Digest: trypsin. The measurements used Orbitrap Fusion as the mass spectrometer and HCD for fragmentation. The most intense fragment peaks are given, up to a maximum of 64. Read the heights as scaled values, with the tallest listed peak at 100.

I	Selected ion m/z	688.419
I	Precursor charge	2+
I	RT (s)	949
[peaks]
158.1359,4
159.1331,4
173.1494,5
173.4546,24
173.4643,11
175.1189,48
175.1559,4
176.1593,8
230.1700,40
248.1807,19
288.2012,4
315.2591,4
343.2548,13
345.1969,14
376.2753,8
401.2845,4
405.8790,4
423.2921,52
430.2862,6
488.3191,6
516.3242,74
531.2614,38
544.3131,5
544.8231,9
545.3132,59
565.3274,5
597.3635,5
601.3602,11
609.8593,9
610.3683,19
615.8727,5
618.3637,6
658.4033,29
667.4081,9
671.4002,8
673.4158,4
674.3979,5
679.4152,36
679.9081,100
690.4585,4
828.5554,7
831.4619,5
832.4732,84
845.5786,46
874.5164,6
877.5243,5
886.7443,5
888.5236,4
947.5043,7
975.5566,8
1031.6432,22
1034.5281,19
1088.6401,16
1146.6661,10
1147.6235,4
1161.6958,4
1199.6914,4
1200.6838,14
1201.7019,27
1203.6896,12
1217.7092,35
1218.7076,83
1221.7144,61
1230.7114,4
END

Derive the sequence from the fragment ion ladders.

With m/z 688.419 and charge 2+, the precursor has a neutral mass of 1374.823 Da.

The y ladder begins at 19.018 (water plus a proton) and is read from the C-terminus:
y1 175.1189: +156.1011 = R
y2 288.2012: +113.0823 = L/I
y3 401.2845: +113.0833 = L/I
y4 488.3191: +87.0346 = S
y5 845.5786: +357.2595 = K(+229.16)
y? 1031.6432: +186.0646 = possibly W, or A + D, or E + G (order not shown)
Difference between MH+ and the last y ion: 344.19 = D with the terminal +229.16

Stepping through the b ions from the N-terminus, beginning from a proton (1.007):
b1 345.1969: +344.1896 = D with the terminal +229.16
b? 531.2614: +186.0645 = possibly W, or A + D, or E + G (order not shown)
b? 888.5236: +357.2622 = K(+229.16)
b? 975.5566: +87.0330 = S
b? 1088.6401: +113.0835 = L/I
From the end of the b ladder to the whole peptide (MH+, less water): 269.18 = possibly L/I + R (order not shown)

The steps fix [TMT6plex]-D<gap 186.0645>K[TMT6plex]SLLR, where a mass stands for residues that they leave open. Mass does not tell L from I, so L stands for either.

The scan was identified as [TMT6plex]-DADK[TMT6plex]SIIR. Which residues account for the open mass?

- AD: calculated 186.064, observed 186.0645
Its calculated mass is 1374.824 Da, and the precursor gives 1374.823.

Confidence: confident
Annotation: 175.1189 (y1), 288.2012 (y2), 401.2845 (y3), 488.3191 (y4), 845.5786 (y5), 423.2921 (y5 2+), 1031.6432 (y7), 516.3242 (y7 2+), 345.1969 (b1), 531.2614 (b3), 888.5236 (b4), 975.5566 (b5), 1088.6401 (b6), 544.8231 (b6 2+), 1201.7019 (b7), 601.3602 (b7 2+), 828.5554 (y5-NH3), 679.4152 (parent-H2O 2+), 679.9081 (parent-NH3 2+), 230.1700 (intact tag)